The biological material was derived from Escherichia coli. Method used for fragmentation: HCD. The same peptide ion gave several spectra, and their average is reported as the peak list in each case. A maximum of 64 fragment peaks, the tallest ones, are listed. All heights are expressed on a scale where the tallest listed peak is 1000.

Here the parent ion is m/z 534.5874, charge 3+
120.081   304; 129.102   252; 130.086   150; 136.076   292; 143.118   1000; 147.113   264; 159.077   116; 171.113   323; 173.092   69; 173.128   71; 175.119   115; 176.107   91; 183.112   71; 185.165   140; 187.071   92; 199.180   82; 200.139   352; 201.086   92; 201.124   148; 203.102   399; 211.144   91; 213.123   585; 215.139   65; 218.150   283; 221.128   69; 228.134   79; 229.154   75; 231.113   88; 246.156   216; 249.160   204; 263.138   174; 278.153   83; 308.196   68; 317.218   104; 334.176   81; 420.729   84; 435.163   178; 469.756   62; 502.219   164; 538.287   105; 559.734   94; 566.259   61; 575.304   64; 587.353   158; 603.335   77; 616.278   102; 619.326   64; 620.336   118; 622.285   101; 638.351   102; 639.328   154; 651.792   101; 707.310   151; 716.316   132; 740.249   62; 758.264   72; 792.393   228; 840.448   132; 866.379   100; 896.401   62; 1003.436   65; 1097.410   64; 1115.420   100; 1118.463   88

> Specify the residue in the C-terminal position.
Lysine, i.e. K.

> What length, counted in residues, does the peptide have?
It has 14 residues.

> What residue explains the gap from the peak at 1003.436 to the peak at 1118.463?
The peaks are 115.027 apart, matching aspartate (D) with residue mass 115.027.

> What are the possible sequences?
* AVEALDHC[Carbamidomethyl]VE[Dioxidation]EVAK (99%)

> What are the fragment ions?
147.113 y1+, 218.150 y2+, 317.218 y3+, 866.379 y7+, 1003.436 y8+, 502.219 y8++, 1118.463 y9+, 559.734 y9++, 616.278 y10++, 651.792 y11++, 716.316 y12++, 171.113 b2+, 896.401 b8+, 129.102 y1-H2O+, 130.086 y1-NH3+, 200.139 y2-H2O+, 201.124 y2-NH3+, 707.310 y12-H2O++, 143.118 a2+